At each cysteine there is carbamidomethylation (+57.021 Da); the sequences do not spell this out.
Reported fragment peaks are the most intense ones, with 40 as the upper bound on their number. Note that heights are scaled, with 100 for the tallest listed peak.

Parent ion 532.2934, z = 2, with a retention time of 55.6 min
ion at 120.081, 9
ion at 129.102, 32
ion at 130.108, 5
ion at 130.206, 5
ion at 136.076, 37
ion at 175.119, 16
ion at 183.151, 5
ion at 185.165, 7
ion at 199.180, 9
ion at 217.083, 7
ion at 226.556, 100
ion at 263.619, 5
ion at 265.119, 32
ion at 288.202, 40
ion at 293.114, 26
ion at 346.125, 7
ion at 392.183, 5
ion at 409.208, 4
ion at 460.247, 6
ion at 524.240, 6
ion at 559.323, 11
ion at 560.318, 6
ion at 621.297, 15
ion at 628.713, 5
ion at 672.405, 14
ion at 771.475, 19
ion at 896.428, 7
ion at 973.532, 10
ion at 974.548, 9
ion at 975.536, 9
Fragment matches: 175.119 -> y1; 288.202 -> y2; 460.247 -> y4; 559.323 -> y5; 672.405 -> y6; 771.475 -> y7; 293.114 -> b2; 392.183 -> b3; 265.119 -> a2; 136.076 -> immonium Y
Peptide matches:
* YEVLVGDIR (confident, 99%)
PTMs: none; Explained intensity: 44%; Backbone bonds with an ion: 6 of 8; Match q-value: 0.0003; Measured neutral mass: 1062.572 Da; Order not fixed by the main ion series: Y1-E2, G6-D7

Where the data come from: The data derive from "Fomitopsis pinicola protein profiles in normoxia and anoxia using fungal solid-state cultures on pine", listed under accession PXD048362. Sample organism: Fomitopsis pinicola. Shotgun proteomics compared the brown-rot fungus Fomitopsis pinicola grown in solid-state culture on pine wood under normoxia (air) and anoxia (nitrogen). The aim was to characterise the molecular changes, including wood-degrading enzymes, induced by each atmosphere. The digest was prepared with trypsin. Spectra from Orbitrap Exploris 480.